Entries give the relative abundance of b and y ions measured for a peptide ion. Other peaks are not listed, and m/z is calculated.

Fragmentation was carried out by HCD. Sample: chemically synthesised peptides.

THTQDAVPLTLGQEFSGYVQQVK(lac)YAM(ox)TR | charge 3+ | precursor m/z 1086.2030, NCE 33
175.119=37 "y1"
212.105=5 "y3++"
239.114=22 "b2"
276.167=18 "y2"
340.162=9 "b3"
423.202=16 "y3"
494.239=29 "y4"
583.247=10 "b5"
654.284=35 "b6"
657.302=43 "y5"
753.353=100 "b7"
857.419=40 "y6"
956.487=18 "y7"
963.489=11 "b9"
1064.537=7 "b10"
1084.546=18 "y8"
1212.604=33 "y9"
1234.643=13 "b12"
1311.673=22 "y10"
1491.744=8 "b14"

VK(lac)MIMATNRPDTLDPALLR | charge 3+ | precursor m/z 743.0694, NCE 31
175.119=11 "y1"
285.192=1 "y5++"
288.203=2 "y2"
300.192=81 "b2"
338.182=1 "b5++"
401.287=1 "y3"
431.232=25 "b3"
472.324=1 "y4"
481.246=1 "b8++"
544.316=5 "b4"
555.811=1 "y10++"
569.377=100 "y5"
633.862=2 "y11++"
665.336=1 "b11++"
675.357=1 "b5"
684.404=2 "y6"
690.883=2 "y12++"
741.407=7 "y13++"
746.394=1 "b6"
776.926=22 "y14++"
797.488=1 "y7"
829.916=1 "b14++"
842.446=54 "y15++"
847.442=1 "b7"
878.442=1 "b15++"
898.536=10 "y8"
898.988=46 "y16++"
964.508=84 "y17++"
970.503=1 "b17++"
1013.563=1 "y9"
1064.566=5 "y18++"
1110.615=5 "y10"
1430.713=1 "b12"
1826.914=1 "b16"

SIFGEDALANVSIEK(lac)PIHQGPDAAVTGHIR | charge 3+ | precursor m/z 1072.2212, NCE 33
175.119=29 "y1"
201.123=38 "b2"
288.203=10 "y2"
348.192=5 "b3"
425.262=7 "y3"
534.256=5 "b5"
583.331=17 "y5"
649.283=5 "b6"
679.850=32 "y13++"
682.399=12 "y6"
720.320=10 "b7"
753.437=12 "y7"
784.918=77 "y15++"
824.474=68 "y8"
833.404=5 "b8"
884.976=45 "y16++"
949.498=23 "y17++"
1006.040=15 "y18++"
1036.553=20 "y10"
1049.556=84 "y19++"
1093.575=82 "y11"
1099.090=35 "y20++"
1156.111=59 "y21++"
1191.630=100 "y22++"
1204.584=30 "b12"
1221.633=35 "y12"
1248.172=40 "y23++"
1283.690=21 "y24++"
1341.204=25 "y25++"
1358.692=48 "y13"
1405.725=6 "y26++"
1434.236=22 "y27++"
1471.776=8 "y14"
1507.770=10 "y28++"
1568.829=81 "y15"
1768.945=8 "y16"
1897.988=8 "y17"

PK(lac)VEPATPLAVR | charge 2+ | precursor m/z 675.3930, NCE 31
175.119=21 "y1"
274.187=2 "y2"
298.176=100 "b2"
345.224=1 "y3"
397.245=39 "b3"
412.753=2 "y8++"
458.309=2 "y4"
503.284=2 "b9++"
526.287=32 "b4"
555.361=13 "y5"
623.340=2 "b5"
626.867=2 "y11++"
656.409=3 "y6"
694.377=1 "b6"
727.446=5 "y7"
795.425=3 "b7"
824.499=98 "y8"
953.541=48 "y9"
1052.610=67 "y10"
1076.599=1 "b10"
1175.667=2 "b11"
1252.726=7 "y11"

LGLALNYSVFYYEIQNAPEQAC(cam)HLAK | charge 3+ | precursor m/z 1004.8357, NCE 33
147.113=5 "y1"
171.113=14 "b2"
218.150=7 "y2"
284.197=30 "b3"
331.234=6 "y3"
355.234=25 "b4"
468.293=9 "y4"
468.318=2 "b5"
527.261=14 "y9++"
562.779=3 "y10++"
582.361=2 "b6"
628.324=13 "y5"
699.361=13 "y6"
740.372=2 "y13++"
745.424=4 "b7"
804.894=1 "y14++"
827.419=10 "y7"
832.456=1 "b8"
886.425=2 "y15++"
931.525=4 "b9"
956.462=7 "y8"
967.957=2 "y16++"
1041.491=3 "y17++"
1053.515=100 "y9"
1078.593=8 "b10"
1124.552=27 "y10"
1134.541=2 "y19++"
1216.073=1 "y20++"
1238.595=32 "y11"
1241.656=6 "b11"
1273.094=2 "y21++"
1366.653=13 "y12"
1404.720=1 "b12"
1479.737=12 "y13"
1533.762=3 "b13"
1608.780=8 "y14"
1771.843=6 "y15"
1934.906=2 "y16"

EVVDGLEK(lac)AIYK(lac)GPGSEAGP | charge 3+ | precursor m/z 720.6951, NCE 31
116.071=83 "y1"
173.092=100 "y2"
229.118=35 "b2"
244.129=11 "y3"
328.187=6 "b3"
373.172=1 "y4"
436.211=2 "y9++"
471.743=9 "b8++"
507.261=3 "b9++"
517.225=1 "y6"
563.803=1 "b10++"
613.319=6 "b6"
614.278=15 "y7"
671.299=23 "y8"
742.362=12 "b7"
871.416=5 "y9"
894.457=3 "b16++"
942.478=7 "b8"
966.483=3 "y18++"
1013.515=6 "b9"
1034.479=1 "y10"
1126.599=13 "b10"
1147.563=1 "y11"
1218.600=2 "y12"
1289.662=1 "b11"
1489.778=6 "b12"

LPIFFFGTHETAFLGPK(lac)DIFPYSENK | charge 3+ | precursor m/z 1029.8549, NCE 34
147.113=25 "y1"
211.144=56 "b2"
261.156=26 "y2"
324.228=16 "b3"
477.230=18 "y4"
645.830=17 "b11++"
681.348=16 "b12++"
737.346=100 "y6"
884.415=49 "y7"
988.519=81 "b17++"
997.499=14 "y8"
1112.526=20 "y9"
1189.604=14 "b10"
1361.689=14 "b12"
1466.716=31 "y12"